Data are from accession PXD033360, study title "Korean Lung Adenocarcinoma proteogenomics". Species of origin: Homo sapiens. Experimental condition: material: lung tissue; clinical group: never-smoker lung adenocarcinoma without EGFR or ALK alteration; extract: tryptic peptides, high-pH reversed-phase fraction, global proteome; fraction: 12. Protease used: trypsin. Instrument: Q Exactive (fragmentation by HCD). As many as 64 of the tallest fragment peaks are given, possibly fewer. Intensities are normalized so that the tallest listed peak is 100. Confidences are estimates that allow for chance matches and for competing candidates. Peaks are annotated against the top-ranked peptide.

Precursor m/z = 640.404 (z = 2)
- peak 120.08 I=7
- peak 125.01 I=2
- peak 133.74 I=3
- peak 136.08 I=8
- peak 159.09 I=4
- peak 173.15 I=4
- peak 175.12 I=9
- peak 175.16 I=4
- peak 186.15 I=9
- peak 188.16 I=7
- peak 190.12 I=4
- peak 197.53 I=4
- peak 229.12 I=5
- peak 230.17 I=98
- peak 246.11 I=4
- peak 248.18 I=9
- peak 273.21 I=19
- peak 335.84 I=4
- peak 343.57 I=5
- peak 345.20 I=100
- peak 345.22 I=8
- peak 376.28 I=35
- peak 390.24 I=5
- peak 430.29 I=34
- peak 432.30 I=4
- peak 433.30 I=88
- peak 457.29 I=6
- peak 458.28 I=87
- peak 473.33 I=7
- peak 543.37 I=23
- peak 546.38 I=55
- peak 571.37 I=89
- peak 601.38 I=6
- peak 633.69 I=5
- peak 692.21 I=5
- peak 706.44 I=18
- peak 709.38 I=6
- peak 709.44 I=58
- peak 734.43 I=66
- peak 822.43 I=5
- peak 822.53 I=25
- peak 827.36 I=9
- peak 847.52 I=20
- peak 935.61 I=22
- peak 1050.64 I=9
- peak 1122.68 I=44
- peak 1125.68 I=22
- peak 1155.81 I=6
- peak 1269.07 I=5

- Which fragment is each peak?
  376.28 (y1 +K[+229.1629]), 433.30 (y2 +G), 546.38 (y3 +I), 709.44 (y4 +Y), 822.53 (y5 +L), 935.61 (y6 +L), 345.20 (b1 +[+229.1629]-D), 458.28 (b2 +L), 571.37 (b3 +L), 734.43 (b4 +Y), 847.52 (b5 +I), 430.29 (a2), 543.37 (a3), 706.44 (a4), 390.24 (internal LLY), 136.08 (imm Y), 230.17 (cleaved tag)

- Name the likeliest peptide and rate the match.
    [+229.1629]-DLLYIGK[+229.1629]	99%

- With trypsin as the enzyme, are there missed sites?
  Count: 0.

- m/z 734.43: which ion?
  The ion at m/z 734.43 is b4, corresponding to the first 4 residues (DLLY), charge 1+.

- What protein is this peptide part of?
  Complement factor B (CFB, P00751), residues 407 to 413.